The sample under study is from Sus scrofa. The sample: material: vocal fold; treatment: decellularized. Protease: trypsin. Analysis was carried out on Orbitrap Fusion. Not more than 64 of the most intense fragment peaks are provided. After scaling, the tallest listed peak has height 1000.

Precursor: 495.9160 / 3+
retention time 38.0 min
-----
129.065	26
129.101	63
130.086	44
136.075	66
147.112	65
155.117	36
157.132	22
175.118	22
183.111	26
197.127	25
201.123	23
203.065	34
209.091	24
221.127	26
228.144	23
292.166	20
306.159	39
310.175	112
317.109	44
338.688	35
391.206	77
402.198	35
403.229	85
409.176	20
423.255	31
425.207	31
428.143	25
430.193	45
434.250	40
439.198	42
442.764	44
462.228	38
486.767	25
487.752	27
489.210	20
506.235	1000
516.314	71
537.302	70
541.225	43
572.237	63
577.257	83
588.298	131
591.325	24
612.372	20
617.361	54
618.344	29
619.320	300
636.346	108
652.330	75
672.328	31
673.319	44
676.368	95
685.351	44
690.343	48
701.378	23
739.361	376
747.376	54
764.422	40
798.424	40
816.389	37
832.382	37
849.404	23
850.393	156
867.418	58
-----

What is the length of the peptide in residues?
It contains 12 residues.

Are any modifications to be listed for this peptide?
No, nothing to report.

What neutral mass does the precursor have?
1484.726 Da, i.e. (m/z − 1.00728) × 3.

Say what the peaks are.
147.112 y1 +K, 310.175 y2 +Y, 423.255 y3 +L, 537.302 y4 +N, 652.330 y5 +D, 739.361 y6 +S, 867.418 y7 +Q, 228.144 b2 +RA, 391.206 b3 +Y, 506.235 b4 +D, 619.320 b5 +L, 747.376 b6 +Q, 129.101 y1-H2O, 130.086 y1-NH3, 292.166 y2-H2O, 849.404 y7-H2O, 850.393 y7-NH3, 425.207 y7-H2O++, 489.210 b4-NH3, 816.389 b7-H2O, 591.325 a5, 203.065 int(SD), 317.109 int(SDN), 430.193 int(SDNL), 136.075 imm(Y)

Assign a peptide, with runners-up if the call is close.
RAYDLQSDNLYK - 99%

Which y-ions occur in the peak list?
y1, y2, y3, y4, y5, y6 and y7.

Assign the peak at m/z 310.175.
Identity of m/z 310.175: y2 - the last 2 residues (YK), charge 1+.

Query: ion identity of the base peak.
The peak at m/z 506.235 is assigned to b4, which represents the first 4 residues (RAYD), charge 1+.